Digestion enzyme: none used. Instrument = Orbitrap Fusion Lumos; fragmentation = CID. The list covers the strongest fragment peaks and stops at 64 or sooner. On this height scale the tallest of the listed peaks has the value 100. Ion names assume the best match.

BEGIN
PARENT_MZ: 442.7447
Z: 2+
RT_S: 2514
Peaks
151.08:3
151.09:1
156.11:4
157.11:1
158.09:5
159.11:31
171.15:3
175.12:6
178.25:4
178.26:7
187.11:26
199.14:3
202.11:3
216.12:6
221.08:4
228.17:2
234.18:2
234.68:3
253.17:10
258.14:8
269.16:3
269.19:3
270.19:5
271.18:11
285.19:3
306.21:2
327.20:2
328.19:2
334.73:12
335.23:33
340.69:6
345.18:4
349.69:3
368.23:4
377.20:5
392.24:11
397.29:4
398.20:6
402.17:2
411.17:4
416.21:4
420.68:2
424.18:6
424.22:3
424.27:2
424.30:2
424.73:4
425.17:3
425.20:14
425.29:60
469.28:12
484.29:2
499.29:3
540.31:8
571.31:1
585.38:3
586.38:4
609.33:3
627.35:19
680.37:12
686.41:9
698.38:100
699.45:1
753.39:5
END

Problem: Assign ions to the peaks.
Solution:
- y2 +HI, 269.16
- y3 +V, 368.23
- y4 +T, 469.28
- y5 +A, 540.31
- y6 +S, 627.35
- y7 +A, 698.38
- y7^2, 349.69
- b2 +SV, 187.11
- b3 +A, 258.14
- b4 +S, 345.18
- b5 +A, 416.21
- b8 +TVH, 753.39
- b8^2, 377.20
- y6-18, 609.33
- y7-18, 680.37
- y7-18^2, 340.69
- b5-18, 398.20
- a2, 159.11

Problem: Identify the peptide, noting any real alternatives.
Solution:
#1 SVASATVHI (99%)

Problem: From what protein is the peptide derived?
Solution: Protein lifeguard 4 (TMBIM4, Q9HC24), residues 22 to 30.

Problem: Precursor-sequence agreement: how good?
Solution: The error is -1.7 ppm, given a calculated m/z of 442.7454.